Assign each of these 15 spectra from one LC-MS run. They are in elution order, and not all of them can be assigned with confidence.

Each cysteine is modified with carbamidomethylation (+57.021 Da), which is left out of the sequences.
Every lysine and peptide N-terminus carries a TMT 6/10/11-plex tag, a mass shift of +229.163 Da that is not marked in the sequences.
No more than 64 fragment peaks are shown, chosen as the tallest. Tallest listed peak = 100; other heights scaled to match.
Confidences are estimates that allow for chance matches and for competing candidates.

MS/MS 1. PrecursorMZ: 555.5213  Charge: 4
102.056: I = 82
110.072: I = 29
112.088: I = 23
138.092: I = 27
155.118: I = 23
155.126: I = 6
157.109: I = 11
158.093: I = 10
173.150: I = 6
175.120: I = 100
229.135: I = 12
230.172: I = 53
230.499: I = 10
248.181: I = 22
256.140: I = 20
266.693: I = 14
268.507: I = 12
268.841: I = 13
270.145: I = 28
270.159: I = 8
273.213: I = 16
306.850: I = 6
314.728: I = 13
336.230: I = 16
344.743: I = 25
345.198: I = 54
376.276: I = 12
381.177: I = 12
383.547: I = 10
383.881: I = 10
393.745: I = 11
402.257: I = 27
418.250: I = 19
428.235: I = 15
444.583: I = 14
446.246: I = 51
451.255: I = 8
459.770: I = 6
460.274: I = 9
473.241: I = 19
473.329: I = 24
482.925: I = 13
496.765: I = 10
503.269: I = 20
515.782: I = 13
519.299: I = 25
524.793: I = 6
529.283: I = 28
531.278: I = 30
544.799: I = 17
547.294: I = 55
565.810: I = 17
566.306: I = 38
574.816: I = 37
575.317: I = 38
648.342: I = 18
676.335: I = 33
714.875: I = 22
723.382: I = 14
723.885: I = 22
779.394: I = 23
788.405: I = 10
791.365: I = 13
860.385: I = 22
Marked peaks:
y1 175.120
y3++ 344.743
y4++ 402.257
y4+++ 268.507
y5++ 459.770
y5+++ 306.850
y7++ 574.816
y7+++ 383.547
b1 345.198
b2 446.246
b3 547.294
b4 676.335
b5 791.365
y1-H2O 157.109
y1-NH3 158.093
y3-NH3++ 336.230
y4-NH3++ 393.745
y5-NH3++ 451.255
y6-NH3++ 515.782
y7-H2O++ 565.810
y7-NH3++ 566.306
y10-H3PO4++ 723.382
b2-H2O 428.235
b3-H2O 529.283
b6-H3PO4 860.385
a2 418.250
a3 519.299
a4 648.342
Imm-E 102.056
Imm-R-NH3 112.088
whole tag 230.172
y7+++ iso1 383.881
y7++ iso1 575.317
y10-H3PO4++ iso1 723.885
Assignment: DTTEDS(+79.97)ITEDDKRR
Match confidence: moderate
Other contenders: DTTEDSIT(+79.97)EDDKRR - very low
The fragments leave the site open.

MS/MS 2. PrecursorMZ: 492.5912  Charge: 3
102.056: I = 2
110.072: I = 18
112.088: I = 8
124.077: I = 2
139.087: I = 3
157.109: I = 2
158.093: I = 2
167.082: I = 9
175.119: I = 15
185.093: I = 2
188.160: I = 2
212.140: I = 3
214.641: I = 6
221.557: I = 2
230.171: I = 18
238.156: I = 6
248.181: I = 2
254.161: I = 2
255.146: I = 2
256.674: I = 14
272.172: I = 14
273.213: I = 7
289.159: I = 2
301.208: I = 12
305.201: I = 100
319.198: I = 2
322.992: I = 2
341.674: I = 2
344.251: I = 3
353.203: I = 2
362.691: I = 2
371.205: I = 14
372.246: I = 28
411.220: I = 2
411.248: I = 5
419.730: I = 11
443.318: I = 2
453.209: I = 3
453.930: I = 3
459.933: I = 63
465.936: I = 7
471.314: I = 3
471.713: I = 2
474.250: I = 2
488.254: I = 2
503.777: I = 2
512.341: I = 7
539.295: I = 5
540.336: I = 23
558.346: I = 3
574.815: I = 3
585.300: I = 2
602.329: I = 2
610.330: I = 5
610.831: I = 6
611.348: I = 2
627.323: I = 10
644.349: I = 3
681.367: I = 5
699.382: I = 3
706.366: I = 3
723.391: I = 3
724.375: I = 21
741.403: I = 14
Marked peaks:
y1 175.119
y2 272.172
y3++ 214.641
y5 644.349
y6 741.403
y6++ 371.205
y7++ 419.730
b1 301.208
b2 372.246
b3 471.314
y1-H2O 157.109
y1-NH3 158.093
y2-H2O 254.161
y2-NH3 255.146
y3-NH3 411.248
y5-NH3 627.323
y6-H2O 723.391
y6-NH3 724.375
y6-NH3++ 362.691
y7-NH3++ 411.220
y9-H3PO4++ 503.777
b4-H3PO4 540.336
a1 273.213
a2 344.251
a3 443.318
precursor-H3PO4+++ 459.933
internal PS-H2O 167.082
internal PS 185.093
Imm-E 102.056
Imm-R-NH3 112.088
whole tag 230.171
Assignment: AAVS(+79.97)PPSERPR
Match confidence: very high
Bond coverage: 9 of 10 | Protein: Phosphatidylinositol 4,5-bisphosphate 5-phosphatase A (Inpp5j, P59644) | Protein positions: 66-76

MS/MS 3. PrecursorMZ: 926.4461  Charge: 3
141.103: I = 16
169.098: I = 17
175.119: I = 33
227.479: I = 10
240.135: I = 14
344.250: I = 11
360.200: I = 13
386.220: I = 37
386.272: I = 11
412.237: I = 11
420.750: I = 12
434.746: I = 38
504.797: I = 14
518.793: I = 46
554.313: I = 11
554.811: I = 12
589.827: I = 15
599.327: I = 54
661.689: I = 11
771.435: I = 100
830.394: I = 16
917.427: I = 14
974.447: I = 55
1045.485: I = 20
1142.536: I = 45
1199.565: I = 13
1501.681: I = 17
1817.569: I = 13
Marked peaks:
y1 175.119
y4 360.200
y7 599.327
y9 830.394
y10 917.427
y11 974.447
y12 1045.485
y13 1142.536
y14 1199.565
y18 1501.681
b1 386.272
b6-H3PO4 771.435
b6-H3PO4++ 386.220
b7-H3PO4++ 434.746
b9-H3PO4++ 518.793
b10-H3PO4++ 554.313
b11-H3PO4++ 589.827
internal PA-CO 141.103
internal PA 169.098
internal PAA 240.135
b10-H3PO4++ iso1 554.811
Assignment: RSTAGS(+79.97)PPAAAGSGTGPAGSCAPAAGAGR
Match confidence: moderate
Other contenders: RS(+79.97)TAGSPPAAAGSGTGPAGSCAPAAGAGR - very low; RST(+79.97)AGSPPAAAGSGTGPAGSCAPAAGAGR - very low
The fragments leave the site open.
Protein: Glucocorticoid-induced transcript 1 protein (Glcci1, Q8K3I9) | Protein positions: 21-49

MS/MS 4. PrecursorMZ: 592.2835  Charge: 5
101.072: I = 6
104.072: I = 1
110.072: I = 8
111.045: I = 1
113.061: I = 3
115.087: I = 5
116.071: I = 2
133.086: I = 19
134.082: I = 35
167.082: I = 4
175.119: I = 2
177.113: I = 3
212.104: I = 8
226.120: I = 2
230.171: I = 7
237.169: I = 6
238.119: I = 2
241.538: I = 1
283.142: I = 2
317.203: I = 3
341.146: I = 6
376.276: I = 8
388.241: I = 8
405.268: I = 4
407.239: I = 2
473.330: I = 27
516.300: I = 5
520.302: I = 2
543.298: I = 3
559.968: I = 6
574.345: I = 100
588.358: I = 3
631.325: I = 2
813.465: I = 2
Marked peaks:
y1 376.276
y2 473.330
y2++ 237.169
y3 588.358
y5 813.465
y5++ 407.239
b1 317.203
b2 388.241
b3 516.300
b4 631.325
internal PNA 283.142
internal PQD 341.146
Imm-Q 101.072
Imm-H 110.072
whole tag 230.171
Assignment: SAQDGNNAS(+79.97)PSHTASQPNAPQDPK
Match confidence: low
Other contenders: SAQDGNNASPSHTAS(+79.97)QPNAPQDPK - very low; SAQDGNNASPS(+79.97)HTASQPNAPQDPK - very low; SAQDGNNASPSHT(+79.97)ASQPNAPQDPK - very low
The fragments leave the site open.
Protein: E3 ubiquitin-protein ligase DZIP3 (Dzip3, Q7TPV2) | Protein positions: 1097-1120

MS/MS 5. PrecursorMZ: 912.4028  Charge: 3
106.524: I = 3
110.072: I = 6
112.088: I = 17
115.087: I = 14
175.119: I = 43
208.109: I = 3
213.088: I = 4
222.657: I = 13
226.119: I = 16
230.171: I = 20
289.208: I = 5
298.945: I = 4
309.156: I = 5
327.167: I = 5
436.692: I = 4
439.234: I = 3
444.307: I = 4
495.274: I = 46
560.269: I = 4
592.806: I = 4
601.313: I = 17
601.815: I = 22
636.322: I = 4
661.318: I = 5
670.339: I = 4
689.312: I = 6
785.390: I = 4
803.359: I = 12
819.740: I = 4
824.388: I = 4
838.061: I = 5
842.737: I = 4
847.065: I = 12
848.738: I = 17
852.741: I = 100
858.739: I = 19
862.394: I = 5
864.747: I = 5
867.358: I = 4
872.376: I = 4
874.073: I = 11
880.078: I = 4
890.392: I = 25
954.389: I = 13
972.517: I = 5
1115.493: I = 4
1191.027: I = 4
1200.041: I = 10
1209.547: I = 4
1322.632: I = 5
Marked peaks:
y1 175.119
y3 444.307
y3++ 222.657
y8++ 495.274
y10++ 601.313
b5 867.358
b6 954.389
y8-NH3 972.517
y10-NH3++ 592.806
b3-CH4SO 560.269
b4-CH4SO 689.312
b5-CH4SO 803.359
b6-CH4SO 890.392
a1 289.208
internal PQT-H2O 309.156
internal PQT 327.167
Imm-R-NH3 112.088
whole tag 230.171
y10++ iso1 601.815
Assignment: SM(+15.99)CENSPQTSS(+79.97)PDLSSEELRR
Match confidence: moderate
Other contenders: SM(+15.99)CENSPQTS(+79.97)SPDLSSEELRR - very low; SM(+15.99)CENSPQT(+79.97)SSPDLSSEELRR - very low
The fragments leave the site open.
Protein: Ataxin-3 (Atxn3, Q9CVD2) | Protein positions: 263-283

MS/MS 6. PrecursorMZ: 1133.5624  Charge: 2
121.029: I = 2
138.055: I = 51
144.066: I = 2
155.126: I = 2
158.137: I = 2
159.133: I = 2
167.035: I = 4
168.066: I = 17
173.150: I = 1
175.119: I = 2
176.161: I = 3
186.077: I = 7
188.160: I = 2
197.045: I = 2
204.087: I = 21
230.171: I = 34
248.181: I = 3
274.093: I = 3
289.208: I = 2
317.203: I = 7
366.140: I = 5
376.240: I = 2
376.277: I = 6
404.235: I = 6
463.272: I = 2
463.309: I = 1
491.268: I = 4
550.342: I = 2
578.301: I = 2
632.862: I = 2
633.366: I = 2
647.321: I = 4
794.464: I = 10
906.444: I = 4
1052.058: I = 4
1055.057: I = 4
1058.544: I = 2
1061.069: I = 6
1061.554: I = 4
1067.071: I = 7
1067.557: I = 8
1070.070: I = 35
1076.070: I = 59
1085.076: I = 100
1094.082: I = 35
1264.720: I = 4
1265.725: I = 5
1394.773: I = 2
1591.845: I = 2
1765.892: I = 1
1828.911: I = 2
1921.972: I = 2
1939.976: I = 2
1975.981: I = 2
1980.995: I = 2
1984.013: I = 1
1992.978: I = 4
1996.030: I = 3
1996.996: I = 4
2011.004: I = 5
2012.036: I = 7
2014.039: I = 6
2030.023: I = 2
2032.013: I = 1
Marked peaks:
y1 376.277
y2 463.309
y3 550.342
y5 794.464
y9 1264.720
y9++ 632.862
b1 317.203
b2 404.235
b3 491.268
b4 578.301
b5-H3PO4 647.321
a1 289.208
a2 376.240
a3 463.272
whole tag 230.171
y9++ iso1 633.366
y9 iso1 1265.725
Assignment: SSSSS(+79.97)QESLNRPFSSK
Match confidence: high
Other contenders: SSSS(+79.97)SQESLNRPFSSK - very low
The fragments leave the site open.
Bond coverage: 9 of 15 | Protein: CLIP-associating protein 2 (Clasp2, Q8BRT1) | Protein positions: 329-344

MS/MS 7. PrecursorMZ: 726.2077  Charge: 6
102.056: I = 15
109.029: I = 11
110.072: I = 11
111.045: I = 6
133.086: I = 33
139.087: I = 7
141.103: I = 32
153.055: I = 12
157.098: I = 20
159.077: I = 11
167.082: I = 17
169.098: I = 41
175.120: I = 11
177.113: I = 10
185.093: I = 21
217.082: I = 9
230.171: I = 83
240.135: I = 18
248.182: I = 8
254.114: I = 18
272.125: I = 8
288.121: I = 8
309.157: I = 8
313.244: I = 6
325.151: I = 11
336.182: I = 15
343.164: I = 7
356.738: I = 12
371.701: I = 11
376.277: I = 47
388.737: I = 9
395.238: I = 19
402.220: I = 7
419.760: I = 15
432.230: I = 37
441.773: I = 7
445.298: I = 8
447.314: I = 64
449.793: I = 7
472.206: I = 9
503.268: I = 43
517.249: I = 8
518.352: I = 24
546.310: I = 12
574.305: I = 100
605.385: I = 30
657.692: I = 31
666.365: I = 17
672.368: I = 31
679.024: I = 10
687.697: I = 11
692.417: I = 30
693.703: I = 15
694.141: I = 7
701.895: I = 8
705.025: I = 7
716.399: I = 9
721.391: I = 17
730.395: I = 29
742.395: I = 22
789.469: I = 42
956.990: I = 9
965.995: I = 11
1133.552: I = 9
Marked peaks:
y1 376.277
y2 447.314
y3 518.352
y4 605.385
y5 692.417
y6 789.469
y6++ 395.238
b2 432.230
b3 503.268
b4 574.305
b6 742.395
b11-H3PO4++ 721.391
b16-H3PO4++ 956.990
a4 546.310
internal AAP 240.135
internal PSS-H2O 254.114
internal PSS 272.125
internal SAE 288.121
internal PSSA 343.164
internal PSSAE 472.206
Imm-E 102.056
whole tag 230.171
Assignment: SDAAPAAS(+79.97)DSKPSSAEPAPSSKETPAASEAPSSAAK
Match confidence: very low
Other contenders: SDAAPAASDSKPSSAEPAPSSKET(+79.97)PAASEAPSSAAK - very low; SDAAPAASDSKPSSAEPAPSSKETPAAS(+79.97)EAPSSAAK - very low; SDAAPAASDS(+79.97)KPSSAEPAPSSKETPAASEAPSSAAK - very low
The fragments leave the site open.

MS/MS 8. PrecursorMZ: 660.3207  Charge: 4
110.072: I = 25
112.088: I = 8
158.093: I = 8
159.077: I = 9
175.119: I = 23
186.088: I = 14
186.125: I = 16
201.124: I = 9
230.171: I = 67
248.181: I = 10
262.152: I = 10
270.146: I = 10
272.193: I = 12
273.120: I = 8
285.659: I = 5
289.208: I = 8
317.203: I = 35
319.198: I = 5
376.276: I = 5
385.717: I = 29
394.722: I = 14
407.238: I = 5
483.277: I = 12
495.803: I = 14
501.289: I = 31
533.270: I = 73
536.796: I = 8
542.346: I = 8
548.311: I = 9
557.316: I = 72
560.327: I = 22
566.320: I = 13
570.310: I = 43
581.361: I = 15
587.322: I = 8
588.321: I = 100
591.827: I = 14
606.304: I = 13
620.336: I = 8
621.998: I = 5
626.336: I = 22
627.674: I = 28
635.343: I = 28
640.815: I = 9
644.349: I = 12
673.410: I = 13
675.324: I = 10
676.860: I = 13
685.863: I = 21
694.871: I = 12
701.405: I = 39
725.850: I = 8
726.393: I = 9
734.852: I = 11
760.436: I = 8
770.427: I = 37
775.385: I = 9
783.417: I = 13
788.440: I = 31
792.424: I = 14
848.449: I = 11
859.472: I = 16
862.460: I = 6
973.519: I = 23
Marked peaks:
y1 175.119
y2 262.152
y5 533.270
y9++ 606.304
b1 317.203
b3 501.289
b4 588.321
b5 701.405
b6 788.440
b7 859.472
b8 973.519
y1-NH3 158.093
y9-H3PO4++ 557.316
y10-H3PO4++ 640.815
y12-H3PO4++ 734.852
b3-H2O 483.277
b4-H2O 570.310
b6-H2O 770.427
a1 289.208
a4 560.327
a5 673.410
internal SA 159.077
internal AN 186.088
internal SL 201.124
internal SAN 273.120
Imm-R-NH3 112.088
whole tag 230.171
Assignment: SPSSLSANVTSS(+79.97)PKGS(+79.97)PSSSR
Match confidence: high
Bond coverage: 11 of 20 | Protein: Ubiquitin carboxyl-terminal hydrolase 32 (Usp32, F8VPZ3) | Protein positions: 1361-1381

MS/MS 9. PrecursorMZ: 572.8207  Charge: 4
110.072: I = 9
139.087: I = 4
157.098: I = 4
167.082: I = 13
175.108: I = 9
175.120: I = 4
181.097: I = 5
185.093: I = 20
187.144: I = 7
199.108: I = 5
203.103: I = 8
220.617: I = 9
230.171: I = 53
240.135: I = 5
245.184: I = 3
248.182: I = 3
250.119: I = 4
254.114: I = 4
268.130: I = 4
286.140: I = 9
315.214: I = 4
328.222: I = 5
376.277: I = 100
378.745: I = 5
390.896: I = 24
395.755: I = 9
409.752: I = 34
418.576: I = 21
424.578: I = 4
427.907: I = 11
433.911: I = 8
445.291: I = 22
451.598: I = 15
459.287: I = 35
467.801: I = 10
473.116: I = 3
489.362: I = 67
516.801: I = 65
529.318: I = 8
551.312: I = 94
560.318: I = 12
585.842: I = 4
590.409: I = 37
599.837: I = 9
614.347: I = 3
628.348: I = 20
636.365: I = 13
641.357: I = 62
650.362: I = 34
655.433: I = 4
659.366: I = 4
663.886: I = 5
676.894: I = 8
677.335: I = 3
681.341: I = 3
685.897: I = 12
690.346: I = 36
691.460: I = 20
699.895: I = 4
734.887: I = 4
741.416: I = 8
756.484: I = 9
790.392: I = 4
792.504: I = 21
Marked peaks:
y1 376.277
y2 489.362
y2++ 245.184
y3 590.409
y4 691.460
y5 792.504
b3++ 409.752
b4++ 459.287
b5++ 516.801
b6-H3PO4++ 551.312
b7-H3PO4++ 599.837
b8-H3PO4++ 650.362
b8-H2O++ 690.346
b9-H3PO4++ 699.895
internal TT-CO 175.108
internal PT-H2O 181.097
internal TT-H2O 185.093
internal PT 199.108
internal TT 203.103
whole tag 230.171
Assignment: ACKVDS(+79.97)PTVTTTLK
Match confidence: very high
Bond coverage: 8 of 13 | Protein: Kinesin light chain 1 (Klc1, O88447) | Protein positions: 454-467

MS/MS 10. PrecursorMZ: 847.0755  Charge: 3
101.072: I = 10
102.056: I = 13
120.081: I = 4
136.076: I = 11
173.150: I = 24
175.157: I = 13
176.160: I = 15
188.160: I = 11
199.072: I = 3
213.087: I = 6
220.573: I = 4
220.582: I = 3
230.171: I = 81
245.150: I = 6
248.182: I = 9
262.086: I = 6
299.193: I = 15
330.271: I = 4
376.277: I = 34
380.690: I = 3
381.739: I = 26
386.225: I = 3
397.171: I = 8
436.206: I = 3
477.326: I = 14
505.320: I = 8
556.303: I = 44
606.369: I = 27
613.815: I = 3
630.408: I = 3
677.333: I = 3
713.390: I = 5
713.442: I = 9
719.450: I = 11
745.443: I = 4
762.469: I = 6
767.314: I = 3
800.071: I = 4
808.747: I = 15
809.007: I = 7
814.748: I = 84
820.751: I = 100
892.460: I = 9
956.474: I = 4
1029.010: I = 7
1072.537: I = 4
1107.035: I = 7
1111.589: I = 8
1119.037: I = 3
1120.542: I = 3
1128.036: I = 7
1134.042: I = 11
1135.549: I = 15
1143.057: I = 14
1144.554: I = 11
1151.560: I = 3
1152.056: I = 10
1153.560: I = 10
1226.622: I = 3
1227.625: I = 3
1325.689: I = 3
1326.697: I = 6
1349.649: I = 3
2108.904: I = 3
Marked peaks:
y1 376.277
y2 477.326
y3 606.369
y4 762.469
y4++ 381.739
y7 1111.589
y7++ 556.303
y8 1226.622
y8++ 613.815
y9 1325.689
y14++ 956.474
b1 397.171
y4-NH3 745.443
b2-H3PO4 386.225
Imm-Q 101.072
Imm-E 102.056
Imm-F 120.081
whole tag 230.171
y8 iso1 1227.625
Assignment: S(+79.97)SGSETEQVVDFSDRETK
Match confidence: high
Other contenders: SSGSET(+79.97)EQVVDFSDRETK - very low
The fragments leave the site open.
Bond coverage: 9 of 17 | Protein: Histone acetyltransferase KAT7 (Kat7, Q5SVQ0) | Protein positions: 101-118

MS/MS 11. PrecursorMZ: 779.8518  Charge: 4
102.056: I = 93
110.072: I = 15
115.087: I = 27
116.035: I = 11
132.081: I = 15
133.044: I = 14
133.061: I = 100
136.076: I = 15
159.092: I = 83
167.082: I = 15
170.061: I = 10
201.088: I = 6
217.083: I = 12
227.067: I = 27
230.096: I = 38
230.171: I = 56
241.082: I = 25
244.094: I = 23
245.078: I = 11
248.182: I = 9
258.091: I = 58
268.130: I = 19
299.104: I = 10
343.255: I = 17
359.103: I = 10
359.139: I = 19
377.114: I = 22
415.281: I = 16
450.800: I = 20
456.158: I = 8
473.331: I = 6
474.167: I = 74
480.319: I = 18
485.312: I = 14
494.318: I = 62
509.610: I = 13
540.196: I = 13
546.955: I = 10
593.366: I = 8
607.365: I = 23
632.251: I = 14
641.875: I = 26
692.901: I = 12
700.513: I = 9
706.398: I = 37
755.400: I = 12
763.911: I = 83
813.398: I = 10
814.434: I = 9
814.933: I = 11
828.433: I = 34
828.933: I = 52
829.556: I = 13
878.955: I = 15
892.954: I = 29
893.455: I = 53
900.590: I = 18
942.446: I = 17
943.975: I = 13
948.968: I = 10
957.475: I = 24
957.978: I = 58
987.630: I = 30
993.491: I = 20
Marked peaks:
y1 133.061
b1 343.255
b2 700.513
b3 829.556
b3++ 415.281
b4 900.590
b4++ 450.800
b5 987.630
b5++ 494.318
b7++ 607.365
y1-NH3 116.035
y2-H2O 244.094
y2-NH3 245.078
b5-H2O++ 485.312
b8-H3PO4++ 641.875
b9-H3PO4++ 706.398
b10-H3PO4++ 763.911
b11-H3PO4++ 828.433
b12-H3PO4++ 892.954
b13-H3PO4++ 957.475
internal EA 201.088
internal TD 217.083
internal PC-CO 230.096
internal PC 258.091
internal CTD-H2O 359.103
internal PCT 359.139
internal CTD 377.114
internal PCTD 474.167
Imm-E 102.056
Imm-C(cam) 133.044
Imm-W 159.092
whole tag 230.171
b11-H3PO4++ iso1 828.933
b12-H3PO4++ iso1 893.455
Assignment: IKEASPES(+79.97)EDEEEALPCTDWEN
Match confidence: high
Bond coverage: 7 of 21 | Protein: Junction-mediating and -regulatory protein (Jmy, Q9QXM1) | Protein positions: 962-983

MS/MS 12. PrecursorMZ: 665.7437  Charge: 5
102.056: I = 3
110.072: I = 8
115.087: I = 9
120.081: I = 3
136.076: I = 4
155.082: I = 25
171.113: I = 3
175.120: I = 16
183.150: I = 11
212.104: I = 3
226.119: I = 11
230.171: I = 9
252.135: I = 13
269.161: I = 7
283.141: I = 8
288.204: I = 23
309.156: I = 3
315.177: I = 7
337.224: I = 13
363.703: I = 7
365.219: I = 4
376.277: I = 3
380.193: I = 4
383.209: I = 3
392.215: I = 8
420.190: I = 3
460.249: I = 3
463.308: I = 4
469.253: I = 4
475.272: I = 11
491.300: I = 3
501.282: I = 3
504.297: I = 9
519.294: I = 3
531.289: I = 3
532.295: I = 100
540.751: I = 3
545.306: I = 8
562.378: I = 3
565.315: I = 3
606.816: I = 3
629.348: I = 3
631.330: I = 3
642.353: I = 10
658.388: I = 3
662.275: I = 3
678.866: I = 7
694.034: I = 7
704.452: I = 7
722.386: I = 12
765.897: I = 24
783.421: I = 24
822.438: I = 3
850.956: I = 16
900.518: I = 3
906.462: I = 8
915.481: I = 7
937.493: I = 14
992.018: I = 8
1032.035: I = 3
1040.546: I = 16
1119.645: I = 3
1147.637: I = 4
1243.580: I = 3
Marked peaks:
y1 175.120
y2 288.204
y5 545.306
y6 658.388
y8 900.518
b3 475.272
b4 532.295
b5 629.348
b7 783.421
b9 937.493
b11 1147.637
y13-H3PO4++ 678.866
y14-H3PO4++ 722.386
y15-H3PO4++ 765.897
y16-H3PO4++ 822.438
y17-H3PO4++ 850.956
y20-H3PO4++ 992.018
y21-H3PO4++ 1040.546
a4 504.297
a11 1119.645
internal GP 155.082
internal GL 171.113
internal GGP 212.104
internal PQ 226.119
internal GPP 252.135
internal GPQ 283.141
internal GGPP 309.156
internal PGPL 365.219
internal PGPQ 380.193
internal PGPGPL 519.294
Imm-E 102.056
whole tag 230.171
Assignment: STGGPPGPGPLPGPQGLSSS(+79.97)SGSRELLGAELR
Match confidence: low
Other contenders: STGGPPGPGPLPGPQGLSSSS(+79.97)GSRELLGAELR - very low; STGGPPGPGPLPGPQGLSSSSGS(+79.97)RELLGAELR - very low
The fragments leave the site open.
Protein: Arf-GAP with GTPase, ANK repeat and PH domain-containing protein 2 (Agap2, Q3UHD9) | Protein positions: 349-380

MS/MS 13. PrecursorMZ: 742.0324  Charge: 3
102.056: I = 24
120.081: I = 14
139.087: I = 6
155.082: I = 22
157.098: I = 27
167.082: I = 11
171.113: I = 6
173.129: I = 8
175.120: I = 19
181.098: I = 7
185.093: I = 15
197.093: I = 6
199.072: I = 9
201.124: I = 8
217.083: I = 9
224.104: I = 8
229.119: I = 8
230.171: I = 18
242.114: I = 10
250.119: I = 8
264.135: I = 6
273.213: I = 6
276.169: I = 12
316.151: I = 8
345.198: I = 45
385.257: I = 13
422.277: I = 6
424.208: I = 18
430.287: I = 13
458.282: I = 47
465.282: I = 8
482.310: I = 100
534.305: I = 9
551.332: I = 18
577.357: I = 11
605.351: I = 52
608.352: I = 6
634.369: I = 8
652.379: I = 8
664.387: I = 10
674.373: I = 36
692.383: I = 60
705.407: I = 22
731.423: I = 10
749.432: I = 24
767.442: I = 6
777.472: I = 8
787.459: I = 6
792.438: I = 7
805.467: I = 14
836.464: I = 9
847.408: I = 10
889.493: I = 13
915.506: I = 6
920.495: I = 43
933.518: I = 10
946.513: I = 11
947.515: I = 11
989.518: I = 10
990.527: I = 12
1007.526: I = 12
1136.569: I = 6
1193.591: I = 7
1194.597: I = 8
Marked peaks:
y1 175.120
y3 385.257
y4 482.310
y7 847.408
y7++ 424.208
b1 345.198
b2 458.282
b3 605.351
b4 692.383
b5 805.467
b6 920.495
b7 1007.526
b8 1136.569
b9 1193.591
y4-NH3 465.282
y5-H3PO4 551.332
y5-H3PO4++ 276.169
y5-H2O++ 316.151
y6-H3PO4 652.379
y7-H3PO4 749.432
y8-H3PO4 836.464
y9-H3PO4 933.518
b4-H2O 674.373
b5-H2O 787.459
b7-H2O 989.518
a2 430.287
a3 577.357
a4 664.387
a5 777.472
internal GP 155.082
internal PS-CO 157.098
internal PS-H2O 167.082
internal SL-CO 173.129
internal PS 185.093
internal SE-H2O 199.072
internal SL 201.124
internal SE 217.083
internal GPS-H2O 224.104
internal LD 229.119
internal GPS 242.114
Imm-E 102.056
Imm-F 120.081
whole tag 230.171
b7-H2O iso1 990.527
b9 iso1 1194.597
Assignment: DLFSLDSEGPSPTS(+79.97)PPLR
Match confidence: very high
Bond coverage: 13 of 17 | Protein: PAXIP1-associated glutamate-rich protein 1A (Pagr1a, Q99L02) | Protein positions: 223-240

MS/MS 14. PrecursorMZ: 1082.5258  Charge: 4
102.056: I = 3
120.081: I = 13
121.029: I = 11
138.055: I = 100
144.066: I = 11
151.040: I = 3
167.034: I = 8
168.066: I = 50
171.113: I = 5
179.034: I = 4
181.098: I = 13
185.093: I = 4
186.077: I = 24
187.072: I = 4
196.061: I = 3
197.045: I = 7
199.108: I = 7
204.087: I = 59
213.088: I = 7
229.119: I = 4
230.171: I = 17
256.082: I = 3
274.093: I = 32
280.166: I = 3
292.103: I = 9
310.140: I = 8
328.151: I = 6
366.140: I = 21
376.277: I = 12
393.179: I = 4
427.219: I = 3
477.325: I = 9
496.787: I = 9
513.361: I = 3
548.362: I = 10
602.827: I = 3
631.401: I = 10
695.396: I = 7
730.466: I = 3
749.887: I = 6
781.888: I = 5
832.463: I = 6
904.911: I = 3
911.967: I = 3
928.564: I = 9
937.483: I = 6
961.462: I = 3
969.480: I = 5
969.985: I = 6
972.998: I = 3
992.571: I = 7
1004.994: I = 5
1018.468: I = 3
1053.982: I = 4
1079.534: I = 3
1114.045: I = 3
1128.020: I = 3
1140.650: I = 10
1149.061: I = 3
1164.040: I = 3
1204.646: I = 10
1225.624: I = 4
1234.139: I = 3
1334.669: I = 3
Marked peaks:
y1 376.277
y2 477.325
y3 548.362
y4 695.396
y7 992.571
y7++ 496.787
y9 1204.646
y9++ 602.827
b12++ 1018.468
b13++ 1053.982
y4-CH4SO 631.401
y5-CH4SO 730.466
y7-CH4SO 928.564
y9-CH4SO 1140.650
b9-H3PO4++ 781.888
b11-H3PO4++ 911.967
b12-H3PO4++ 969.480
b13-H3PO4++ 1004.994
b15-H3PO4++ 1114.045
Imm-E 102.056
Imm-F 120.081
whole tag 230.171
b12-H3PO4++ iso1 969.985
Assignment: EM(+15.99)TKWNS(+79.97)NDFIDAFASPTEVEGVPDPTVM(+15.99)ATK
Match confidence: moderate
Other contenders: EM(+15.99)T(+79.97)KWNSNDFIDAFASPTEVEGVPDPTVM(+15.99)ATK - very low
The fragments leave the site open.
Protein: Membrane-associated phosphatidylinositol transfer protein 1 (Pitpnm1, O35954) | Protein positions: 367-398

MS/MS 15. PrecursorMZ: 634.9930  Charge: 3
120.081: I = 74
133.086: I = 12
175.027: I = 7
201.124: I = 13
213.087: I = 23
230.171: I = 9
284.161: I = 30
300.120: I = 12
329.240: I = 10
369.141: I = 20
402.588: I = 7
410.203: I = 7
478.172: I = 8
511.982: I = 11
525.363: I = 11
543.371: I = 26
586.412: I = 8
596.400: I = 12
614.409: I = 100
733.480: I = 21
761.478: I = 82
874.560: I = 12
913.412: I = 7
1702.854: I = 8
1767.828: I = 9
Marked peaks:
b1 329.240
b3 543.371
b4 614.409
b5 761.478
b6 874.560
y2-H3PO4 201.124
b3-H2O 525.363
b4-H2O 596.400
a4 586.412
a5 733.480
internal PD 213.087
internal PDS 300.120
Imm-F 120.081
whole tag 230.171
Assignment: VLTAFLPDSSVSGTS(+79.97)L
Match confidence: low
Other contenders: VLTAFLPDSSVS(+79.97)GTSL - very low; VLTAFLPDSS(+79.97)VSGTSL - very low; VLTAFLPDS(+79.97)SVSGTSL - very low
The fragments leave the site open.

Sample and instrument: The sample derives from Mus musculus. Sample details: method: TMT labelled, phosphopeptide enrichment, LC-MS/MS. The enzyme used for digestion was trypsin. Fragmented by HCD.